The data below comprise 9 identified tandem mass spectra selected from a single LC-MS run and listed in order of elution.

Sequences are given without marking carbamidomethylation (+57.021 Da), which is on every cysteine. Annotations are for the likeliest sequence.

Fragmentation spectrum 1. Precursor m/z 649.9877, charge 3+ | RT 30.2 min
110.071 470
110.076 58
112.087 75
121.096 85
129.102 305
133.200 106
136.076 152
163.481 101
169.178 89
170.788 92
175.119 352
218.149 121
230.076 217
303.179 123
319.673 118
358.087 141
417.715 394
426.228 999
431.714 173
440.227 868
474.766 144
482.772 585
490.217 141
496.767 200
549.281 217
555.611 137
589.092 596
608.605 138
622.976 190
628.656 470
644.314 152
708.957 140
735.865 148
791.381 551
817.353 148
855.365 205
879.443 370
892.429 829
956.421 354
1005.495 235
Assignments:
175.119  y1 +R
303.179  y2 +Q
855.365  y6
956.421  y7 +T
879.443  b7
440.227  b7++
496.767  b8++ +L
549.281  y4-CH4SO
791.381  y6-CH4SO
892.429  y7-CH4SO
431.714  b7-NH3++
628.656  precursor-CH4SO+++
644.314  precursor-NH3+++
110.071  Imm-H
112.087  Imm-R-NH3
136.076  Imm-Y
First choice: KEERQAHLTNQYM(+15.99)QR
Assignment confidence: good, 90%
Other contenders: none close

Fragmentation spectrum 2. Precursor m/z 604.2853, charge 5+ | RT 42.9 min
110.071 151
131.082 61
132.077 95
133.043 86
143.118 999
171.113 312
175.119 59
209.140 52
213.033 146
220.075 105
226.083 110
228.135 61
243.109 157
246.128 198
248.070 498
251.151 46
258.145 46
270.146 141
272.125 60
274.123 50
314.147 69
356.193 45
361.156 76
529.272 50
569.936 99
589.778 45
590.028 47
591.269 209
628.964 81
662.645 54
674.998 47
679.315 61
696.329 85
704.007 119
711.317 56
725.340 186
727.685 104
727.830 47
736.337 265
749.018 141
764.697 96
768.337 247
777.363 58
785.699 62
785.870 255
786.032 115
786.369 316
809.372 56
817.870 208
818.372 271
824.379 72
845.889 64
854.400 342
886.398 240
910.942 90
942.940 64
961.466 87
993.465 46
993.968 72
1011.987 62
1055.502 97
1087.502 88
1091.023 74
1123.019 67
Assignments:
175.119  y1 +R
711.317  y11++
768.337  y12++ +N
817.870  y13++ +V
886.398  y14++ +H
591.269  y14+++
942.940  y15++ +L
628.964  y15+++
993.465  y16++ +T
662.645  y16+++
696.329  y17+++ +T
1087.502  y18++ +S
725.340  y18+++
1123.019  y19++ +A
749.018  y19+++
171.113  b2 +AV
258.145  b3 +S
529.272  y5-CH4SO
679.315  y11-CH4SO++
736.337  y12-CH4SO++
785.870  y13-CH4SO++
854.400  y14-CH4SO++
910.942  y15-CH4SO++
961.466  y16-CH4SO++
1055.502  y18-CH4SO++
1091.023  y19-CH4SO++
143.118  a2
220.075  SC-CO internal
228.135  LN internal
243.109  NQ internal
246.128  CL-CO internal
248.070  SC internal
251.151  LH internal
274.123  CL internal
314.147  NQA internal
356.193  LNQ internal
361.156  SCL internal
110.071  Imm-H
133.043  Imm-C(cam)
786.369  y13-CH4SO++ iso1
818.372  y13++ iso1
993.968  y16++ iso1
First choice: AVSCLNQASTTLHVNCSHCKRPM(+15.99)SSR
Assignment confidence: good, 90%
Other contenders: none close

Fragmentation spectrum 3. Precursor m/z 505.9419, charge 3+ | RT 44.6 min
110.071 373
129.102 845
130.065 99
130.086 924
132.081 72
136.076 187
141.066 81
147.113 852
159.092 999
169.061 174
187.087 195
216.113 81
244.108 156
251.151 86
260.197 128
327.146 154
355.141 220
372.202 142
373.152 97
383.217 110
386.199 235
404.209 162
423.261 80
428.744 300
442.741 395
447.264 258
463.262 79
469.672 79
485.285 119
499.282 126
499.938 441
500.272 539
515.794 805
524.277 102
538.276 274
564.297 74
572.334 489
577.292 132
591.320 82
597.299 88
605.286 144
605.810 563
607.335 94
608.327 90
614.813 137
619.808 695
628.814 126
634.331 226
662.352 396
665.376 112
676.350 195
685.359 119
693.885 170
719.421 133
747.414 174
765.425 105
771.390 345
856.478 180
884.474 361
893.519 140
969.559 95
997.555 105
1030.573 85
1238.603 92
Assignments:
147.113  y1 +K
260.197  y2 +I
423.261  y3 +Y
765.425  y6 +RGE
383.217  y6++
893.519  y7 +K
447.264  y7++
1030.573  y8 +H
515.794  y8++
572.334  y9++ +L
665.376  y10++ +W
693.885  y11++ +G
373.152  b3 +EGW
628.814  b10++
685.359  b11++ +I
129.102  y1-H2O
130.086  y1-NH3
591.320  y5-H2O
747.414  y6-H2O
169.061  b2-H2O
355.141  b3-H2O
605.286  b5-H2O
538.276  b9-H2O++
1238.603  b10-H2O
619.808  b10-H2O++
676.350  b11-H2O++
499.938  precursor-H2O+++
216.113  GW-CO internal
244.108  GW internal
251.151  LH internal
110.071  Imm-H
136.076  Imm-Y
159.092  Imm-W
500.272  precursor-H2O+++ iso1
First choice: EGWLHKRGEYIK
Assignment confidence: firm, 99%
Other contenders: none close

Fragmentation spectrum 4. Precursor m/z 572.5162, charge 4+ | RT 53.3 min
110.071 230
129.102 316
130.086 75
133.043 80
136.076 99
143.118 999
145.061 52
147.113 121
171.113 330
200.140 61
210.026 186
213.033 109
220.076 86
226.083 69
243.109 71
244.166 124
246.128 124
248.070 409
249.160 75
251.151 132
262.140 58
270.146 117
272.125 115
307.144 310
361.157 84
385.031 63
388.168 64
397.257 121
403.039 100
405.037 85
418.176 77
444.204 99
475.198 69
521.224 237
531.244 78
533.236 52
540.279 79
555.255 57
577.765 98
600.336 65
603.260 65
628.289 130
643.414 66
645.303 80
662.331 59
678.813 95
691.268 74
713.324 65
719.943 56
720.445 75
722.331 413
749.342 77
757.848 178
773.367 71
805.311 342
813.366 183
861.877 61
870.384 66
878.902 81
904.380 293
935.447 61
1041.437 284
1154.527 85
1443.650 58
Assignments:
147.113  y1 +K
307.144  y2 +C
444.204  y3 +H
691.268  y5 +CS
805.311  y6 +N
904.380  y7 +V
1041.437  y8 +H
521.224  y8++
1154.527  y9 +L
577.765  y9++
628.289  y10++ +T
678.813  y11++ +T
1443.650  y12 +S
722.331  y12++
757.848  y13++ +A
935.447  y16++ +LNQ
171.113  b2 +AV
418.176  b4 +SC
645.303  b6 +LN
773.367  b7 +Q
129.102  y1-H2O
130.086  y1-NH3
713.324  y12-H2O++
749.342  y13-NH3++
813.366  y14-NH3++
143.118  a2
220.076  SC-CO internal
243.109  NQ internal
248.070  SC internal
251.151  LH internal
361.157  SCL internal
388.168  CLN internal
475.198  SCLN internal
110.071  Imm-H
133.043  Imm-C(cam)
First choice: AVSCLNQASTTLHVNCSHCK
Assignment confidence: firm, 99%
Other contenders: none close

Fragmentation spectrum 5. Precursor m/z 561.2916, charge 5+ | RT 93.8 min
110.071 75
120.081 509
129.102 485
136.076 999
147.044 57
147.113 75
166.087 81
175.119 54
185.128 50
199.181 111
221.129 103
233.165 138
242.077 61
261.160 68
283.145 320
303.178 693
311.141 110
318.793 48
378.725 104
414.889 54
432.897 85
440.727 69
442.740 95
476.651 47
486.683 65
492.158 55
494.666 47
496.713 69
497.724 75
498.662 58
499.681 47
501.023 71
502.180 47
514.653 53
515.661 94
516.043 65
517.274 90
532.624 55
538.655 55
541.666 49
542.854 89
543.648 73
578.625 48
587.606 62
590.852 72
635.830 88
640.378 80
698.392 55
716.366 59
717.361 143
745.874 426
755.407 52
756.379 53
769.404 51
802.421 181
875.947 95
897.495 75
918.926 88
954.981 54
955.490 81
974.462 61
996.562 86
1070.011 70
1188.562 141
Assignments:
175.119  y1 +R
303.178  y2 +Q
517.274  y4 +VD
635.830  y10++
717.361  y11++ +Y
745.874  y12++ +G
802.421  y13++ +I
875.947  y14++ +F
954.981  y16++ +GT
476.651  y20^5
311.141  b2 +YF
283.145  a2
233.165  FL-CO internal
261.160  FL internal
120.081  Imm-F
136.076  Imm-Y
955.490  y16++ iso1
First choice: YFLLKNDGTFIGYKERPQDVDQR
Assignment confidence: good, 90%
Other contenders: none close

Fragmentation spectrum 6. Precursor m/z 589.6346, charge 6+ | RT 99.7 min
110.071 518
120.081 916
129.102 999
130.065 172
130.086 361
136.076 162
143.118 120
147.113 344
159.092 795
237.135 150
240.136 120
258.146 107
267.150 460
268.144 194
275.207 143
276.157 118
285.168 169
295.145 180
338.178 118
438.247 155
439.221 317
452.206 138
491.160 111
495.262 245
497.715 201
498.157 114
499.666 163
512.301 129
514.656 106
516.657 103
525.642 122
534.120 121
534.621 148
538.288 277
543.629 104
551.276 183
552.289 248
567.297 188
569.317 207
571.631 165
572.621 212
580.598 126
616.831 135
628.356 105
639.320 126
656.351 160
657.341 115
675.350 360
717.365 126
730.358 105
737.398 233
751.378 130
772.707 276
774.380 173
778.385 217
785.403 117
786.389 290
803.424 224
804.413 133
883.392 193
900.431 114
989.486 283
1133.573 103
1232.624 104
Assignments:
147.113  y1 +K
276.157  y2 +E
439.221  y3 +Y
538.288  y4 +V
675.350  y5 +H
338.178  y5++
989.486  y7 +WQ
285.168  b2 +QR
512.301  b5 +LGG
569.317  b6 +G
656.351  b7 +S
785.403  b8 +E
900.431  b9 +D
129.102  y1-H2O
130.086  y1-NH3
258.146  y2-H2O
657.341  y5-H2O
786.389  y6-NH3
803.424  y13-H2O++
268.144  b2-NH3
438.247  b4-NH3
495.262  b5-NH3
552.289  b6-NH3
639.320  b7-NH3
883.392  b9-NH3
628.356  a7
237.135  HV internal
267.150  FF-CO internal
295.145  FF internal
452.206  WQH internal
551.276  VWQH internal
110.071  Imm-H
120.081  Imm-F
136.076  Imm-Y
159.092  Imm-W
First choice: QRLGGGSEDAKEIM(+15.99)QHRFFAGIVWQHVYEK
Assignment confidence: good, 90%
Other contenders: none close

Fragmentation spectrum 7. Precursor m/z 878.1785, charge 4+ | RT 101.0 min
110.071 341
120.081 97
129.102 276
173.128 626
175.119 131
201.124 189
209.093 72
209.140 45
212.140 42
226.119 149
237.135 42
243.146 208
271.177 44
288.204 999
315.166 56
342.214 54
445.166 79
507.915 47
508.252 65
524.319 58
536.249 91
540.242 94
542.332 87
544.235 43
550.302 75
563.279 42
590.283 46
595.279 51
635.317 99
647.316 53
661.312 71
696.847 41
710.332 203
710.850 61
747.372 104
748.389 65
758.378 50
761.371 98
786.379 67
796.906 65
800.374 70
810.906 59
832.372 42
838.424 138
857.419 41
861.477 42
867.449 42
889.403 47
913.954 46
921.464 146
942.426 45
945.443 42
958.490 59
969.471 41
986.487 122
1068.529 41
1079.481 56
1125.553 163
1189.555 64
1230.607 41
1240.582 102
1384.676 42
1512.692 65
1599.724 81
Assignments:
175.119  y1 +R
288.204  y2 +L
550.302  y4 +FD
710.332  y5 +C
838.424  y6 +K
1189.555  y9 +GFM(+15.99)
595.279  y9++
832.372  y14++
945.443  y16++ +LL
201.124  b2 +TV
315.166  b3 +N
542.332  b5 +KV
986.487  b8 +CFH
1384.676  b12
761.371  b13++ +H
507.915  b13+++
810.906  b14++ +V
867.449  b15++ +L
271.177  y2-NH3
921.464  y7-CH4SO
1068.529  y8-CH4SO
1125.553  y9-CH4SO
563.279  y9-CH4SO++
1240.582  y10-CH4SO
1512.692  y13-CH4SO
1599.724  y14-CH4SO
524.319  b5-H2O
969.471  b8-NH3
958.490  b17-H2O++
173.128  a2
209.140  HV-CO internal
237.135  HV internal
243.146  NK internal
342.214  VNK internal
445.166  CFH internal
536.249  PTEAH internal
544.235  VCFH internal
635.317  PTEAHV internal
110.071  Imm-H
120.081  Imm-F
508.252  b13+++ iso1
First choice: TVNKVCFHPTEAHVLLSGSQDGFM(+15.99)KCFDLR
Assignment confidence: firm, 99%
Other contenders: none close

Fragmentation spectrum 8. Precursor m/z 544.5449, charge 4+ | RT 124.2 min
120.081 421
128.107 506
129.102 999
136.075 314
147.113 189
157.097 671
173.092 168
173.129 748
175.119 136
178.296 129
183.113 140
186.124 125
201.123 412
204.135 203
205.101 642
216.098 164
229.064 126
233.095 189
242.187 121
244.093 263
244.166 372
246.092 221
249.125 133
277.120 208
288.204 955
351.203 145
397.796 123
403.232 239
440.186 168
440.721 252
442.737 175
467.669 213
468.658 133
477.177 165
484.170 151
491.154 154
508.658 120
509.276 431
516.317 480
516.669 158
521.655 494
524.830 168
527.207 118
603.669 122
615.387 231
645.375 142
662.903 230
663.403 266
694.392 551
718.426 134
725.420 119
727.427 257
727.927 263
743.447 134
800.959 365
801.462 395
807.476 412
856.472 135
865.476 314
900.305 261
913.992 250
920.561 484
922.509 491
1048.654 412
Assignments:
147.113  y1 +K
204.135  y2 +G
351.203  y3 +F
509.276  y5 +GT
694.392  y7 +GK
807.476  y8 +L
920.561  y9 +L
1048.654  y10 +K
524.830  y10++
662.903  y12++ +YL
727.427  y13++ +E
800.959  y14++ +F
865.476  y15++ +E
922.509  y16++ +N
201.123  b2 +VT
129.102  y1-H2O
186.124  y2-H2O
516.317  y10-NH3++
718.426  y13-H2O++
856.472  y15-H2O++
913.992  y16-NH3++
183.113  b2-H2O
173.129  a2
205.101  TM-CO internal
216.098  NE-CO internal
233.095  TM internal
242.187  LK internal
244.093  NE internal
246.092  MN internal
249.125  TF internal
277.120  EF internal
440.186  FEY internal
120.081  Imm-F
136.075  Imm-Y
663.403  y12++ iso1
727.927  y13++ iso1
801.462  y14++ iso1
First choice: VTMNEFEYLKLLGKGTFGK
Assignment confidence: firm, 99%
Other contenders: none close

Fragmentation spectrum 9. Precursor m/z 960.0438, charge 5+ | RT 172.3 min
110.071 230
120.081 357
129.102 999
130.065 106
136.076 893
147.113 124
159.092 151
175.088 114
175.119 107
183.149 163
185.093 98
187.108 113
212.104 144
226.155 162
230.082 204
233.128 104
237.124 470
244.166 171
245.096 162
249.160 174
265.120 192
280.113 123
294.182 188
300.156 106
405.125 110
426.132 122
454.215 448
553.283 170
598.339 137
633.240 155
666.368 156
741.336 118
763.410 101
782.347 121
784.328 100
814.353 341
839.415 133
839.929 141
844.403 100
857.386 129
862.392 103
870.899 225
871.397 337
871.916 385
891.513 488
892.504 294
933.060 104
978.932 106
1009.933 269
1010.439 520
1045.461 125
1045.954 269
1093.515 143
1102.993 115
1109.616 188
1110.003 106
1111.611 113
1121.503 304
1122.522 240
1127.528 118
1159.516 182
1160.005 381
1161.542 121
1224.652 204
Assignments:
147.113  y1 +K
294.182  y2 +F
454.215  y3 +C
553.283  y4 +V
666.368  y5 +L
891.513  y7 +PK
1109.616  y9 +AF
1224.652  y10 +D
265.120  b2 +TY
871.397  b15++
1010.439  b17++ +YD
1045.954  b18++ +A
1160.005  b20++ +LD
129.102  y1-H2O
784.328  b7-NH3
1121.503  b10-NH3
862.392  b15-H2O++
1093.515  b19-H2O++
237.124  a2
226.155  PK internal
245.096  PM(+15.99) internal
300.156  DAL internal
405.125  PM(+15.99)C internal
426.132  YM(+15.99)D internal
598.339  PKLVC internal
633.240  PM(+15.99)CLD internal
110.071  Imm-H
120.081  Imm-F
136.076  Imm-Y
First choice: TYLNGDHVTHPDFMLYDALDVVLYM(+15.99)DPM(+15.99)CLDAFPKLVCFK
Assignment confidence: good, 90%
Other contenders: none close

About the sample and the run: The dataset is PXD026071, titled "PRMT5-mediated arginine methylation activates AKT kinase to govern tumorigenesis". Taxon: Homo sapiens. HA-AKT1 immunoprecipitated from transfected HEK293T cells, SDS-PAGE band excised, trypsin digested; EASY nLC 1200, C18 50 cm column, 180 min gradient; Orbitrap Fusion Lumos DDA with HCD; MaxQuant search. Sample details: strain: HEK293T; material: cells; genotype: HA-AKT1 overexpression; time: 48 h post transfection; extract: HA immunoprecipitation, AKT1 gel band. Proteins were subjected to digestion with trypsin. Instrument: Orbitrap Fusion Lumos; fragmentation: HCD.